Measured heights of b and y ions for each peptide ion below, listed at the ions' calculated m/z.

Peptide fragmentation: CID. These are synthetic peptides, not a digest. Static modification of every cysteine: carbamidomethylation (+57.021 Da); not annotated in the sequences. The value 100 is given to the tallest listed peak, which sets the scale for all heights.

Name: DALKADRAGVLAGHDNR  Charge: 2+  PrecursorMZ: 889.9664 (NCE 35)
832.4530 (100) y16^2
1490.7710 (41) b15
583.3129 (24) y11^2
289.1619 (23) y2
881.4588 (18) y8
1165.6185 (11) y11
614.3144 (10) b6
1375.7440 (10) b14
1009.5174 (9) y10
938.4802 (5) y9
598.2692 (4) y5
669.3063 (4) y6
782.3904 (4) y7
802.9106 (4) b16^2
676.3449 (3) y13^2
745.8892 (3) b15^2
770.4155 (3) b7
796.9344 (3) y15^2
841.4526 (3) b8
1110.6266 (3) b11
1181.6637 (3) b12
499.2875 (2) b5
640.8264 (2) y12^2
688.3757 (2) b14^2
740.3924 (2) y14^2
997.5425 (2) b10
1238.6852 (2) b13
1604.8140 (2) b16
404.1888 (1) y3
428.2504 (1) b4
541.2477 (1) y4

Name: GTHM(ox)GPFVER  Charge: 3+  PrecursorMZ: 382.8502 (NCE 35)
299.1261 (100) b6^2
403.2299 (81) y3
304.1616 (43) y2
550.2984 (32) y4
372.6603 (28) b7^2
324.1792 (19) y5^2
597.2449 (15) b6
500.1922 (13) b5
422.1945 (12) b8^2
494.7371 (11) y8^2
175.1190 (7) y1
202.1186 (7) y3^2
744.3134 (6) b7
426.2076 (5) y7^2
352.6899 (4) y6^2
486.7158 (3) b9^2
647.3511 (3) y5
296.1353 (2) b3
443.1707 (2) b4
159.0764 (1) b2
275.6528 (1) y4^2
545.2609 (1) y9^2

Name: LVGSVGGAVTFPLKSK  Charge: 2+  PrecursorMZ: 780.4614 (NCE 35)
674.3852 (100) y14^2
1104.6411 (91) y11
572.3766 (64) y5
820.4927 (46) y7
919.5612 (34) y8
1047.6198 (28) y10
719.4450 (23) y6
645.8745 (19) y13^2
723.9194 (18) y15^2
1203.7096 (17) y12
990.5983 (15) y9
1347.7631 (15) y14
740.4301 (14) b9
357.2133 (10) b4
552.8242 (9) y11^2
602.3585 (9) y12^2
707.4086 (9) b15^2
988.5462 (8) b11
524.3135 (7) y10^2
456.2816 (6) b5
641.3617 (6) b8
841.4778 (6) b10
234.1448 (4) y2
362.2398 (4) y3
495.8028 (4) y9^2
1326.7780 (4) b14
475.3239 (3) y4
1198.6830 (3) b13
1413.8101 (3) b15
270.1812 (2) b3
513.3031 (2) b6
570.3246 (2) b7
663.8926 (2) b14^2
1085.5990 (2) b12
1290.7416 (2) y13

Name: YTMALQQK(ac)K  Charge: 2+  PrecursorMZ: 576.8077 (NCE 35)
445.2769 (100) y3
888.4971 (92) y7
686.4196 (80) y5
757.4567 (80) y6
265.1183 (26) b2
1006.5026 (26) b8
467.1959 (25) b4
317.2183 (15) y2
708.3385 (14) b6
495.2761 (12) y8^2
989.5448 (12) y8
396.1588 (9) b3
836.3971 (6) b7
379.2320 (3) y6^2
343.7134 (2) y5^2
580.2800 (2) b5

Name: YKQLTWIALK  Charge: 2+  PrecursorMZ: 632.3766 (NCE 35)
972.5877 (100) y8
844.5291 (44) y7
731.4450 (26) y6
292.1656 (25) b2
550.8450 (19) y9^2
420.2242 (18) b3
1117.6405 (13) b9
533.3082 (9) b4
331.2340 (7) y3
933.5193 (7) b7
1004.5564 (7) b8
444.3181 (6) y4
820.4352 (4) b6
260.1969 (3) y2
502.7818 (3) b8^2
486.7975 (1) y8^2
559.3239 (1) b9^2
1100.6826 (1) y9

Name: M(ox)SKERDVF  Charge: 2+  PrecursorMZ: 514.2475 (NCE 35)
382.1738 (100) b6^2
431.7080 (96) b7^2
665.3253 (44) y5
440.7298 (39) y7^2
397.2138 (30) y6^2
763.3403 (23) b6
793.4203 (20) y6
536.2827 (19) y4
265.1547 (15) y2
166.0863 (11) y1
862.4088 (11) b7
492.2122 (10) b4
235.0747 (9) b2
880.4523 (7) y7
363.1697 (6) b3
648.3134 (5) b5
333.1663 (3) y5^2
324.6603 (2) b5^2

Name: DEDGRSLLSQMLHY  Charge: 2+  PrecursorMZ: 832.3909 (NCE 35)
1345.6416 (100) b12
741.8539 (83) b13^2
652.8427 (68) y11^2
774.8774 (40) y13^2
1232.5576 (27) b11
319.1401 (26) y2
886.4265 (26) b8
778.3552 (24) y6
710.3561 (21) y12^2
1101.5171 (18) b10
773.3424 (11) b7
563.2646 (9) y4
973.4585 (9) b9
432.2242 (7) y3
616.7824 (7) b11^2
673.3245 (7) b12^2
891.4393 (7) y7
691.3232 (5) y5
1091.5554 (5) y9
551.2622 (4) b10^2
573.2263 (4) b5
1004.5234 (4) y8
443.7169 (2) b8^2
624.3319 (2) y10^2
660.2584 (2) b6

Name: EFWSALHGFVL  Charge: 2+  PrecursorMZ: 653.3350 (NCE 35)
587.7877 (100) b10^2
1075.4996 (48) b9
515.2795 (21) y9^2
538.2534 (18) b9^2
231.1703 (15) y2
1174.5680 (15) b10
843.4723 (12) y8
621.2667 (11) b5
1029.5516 (11) y9
572.3191 (8) y5
685.4032 (7) y6
756.4403 (5) y7
588.8137 (4) y10^2
871.4097 (4) b7
277.1183 (3) b2
463.1976 (3) b3
435.2602 (2) y4
550.2296 (2) b4
734.3508 (2) b6